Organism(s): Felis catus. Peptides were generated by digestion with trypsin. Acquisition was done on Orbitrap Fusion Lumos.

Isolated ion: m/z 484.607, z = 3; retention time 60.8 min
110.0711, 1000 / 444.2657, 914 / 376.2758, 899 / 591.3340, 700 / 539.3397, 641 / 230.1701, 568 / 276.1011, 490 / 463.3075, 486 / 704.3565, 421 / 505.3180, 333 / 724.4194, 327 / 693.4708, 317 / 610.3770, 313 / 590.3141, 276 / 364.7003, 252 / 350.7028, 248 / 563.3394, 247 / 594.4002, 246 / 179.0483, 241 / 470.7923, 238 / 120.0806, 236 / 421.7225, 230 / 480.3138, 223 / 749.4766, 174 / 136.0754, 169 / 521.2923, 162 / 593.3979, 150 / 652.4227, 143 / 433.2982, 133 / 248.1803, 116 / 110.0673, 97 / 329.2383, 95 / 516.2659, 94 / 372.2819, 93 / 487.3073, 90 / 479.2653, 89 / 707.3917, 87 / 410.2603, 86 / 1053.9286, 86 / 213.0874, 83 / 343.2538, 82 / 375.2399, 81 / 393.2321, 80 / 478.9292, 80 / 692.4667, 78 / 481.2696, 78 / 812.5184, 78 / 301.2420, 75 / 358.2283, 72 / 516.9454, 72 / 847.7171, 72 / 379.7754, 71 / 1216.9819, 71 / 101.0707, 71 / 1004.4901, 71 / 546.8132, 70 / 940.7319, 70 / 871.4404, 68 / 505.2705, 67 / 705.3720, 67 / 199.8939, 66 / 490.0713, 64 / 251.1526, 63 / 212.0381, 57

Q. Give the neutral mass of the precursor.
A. It is 1450.799 Da, since (m/z − 1.00728) × 3 gives that value.

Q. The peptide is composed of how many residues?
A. Number of residues: 8.

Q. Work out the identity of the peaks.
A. 376.2758 [y1 +K[+229.1629]], 463.3075 [y2 +S], 610.3770 [y3 +F], 724.4194 [y4 +N], 329.2383 [b1 +[+229.1629]-V], 444.2657 [b2 +D], 591.3340 [b3 +F], 364.7003 [b4 2+ +H], 421.7225 [b5 2+ +N], 707.3917 [y4-NH3], 301.2420 [a1], 563.3394 [a3], 478.9292 [p-NH3 3+], 110.0711 [immonium H], 120.0806 [immonium F], 230.1701 [whole tag], 479.2653 [p-NH3 3+ isotope]

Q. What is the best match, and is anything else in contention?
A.
1) [+229.1629]-VDFHNFSK[+229.1629]	0.99

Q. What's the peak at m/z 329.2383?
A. At m/z 329.2383: b1, corresponding to the first residue (V), charge 1+.

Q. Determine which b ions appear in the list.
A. b1, b2, b3, b4 and b5.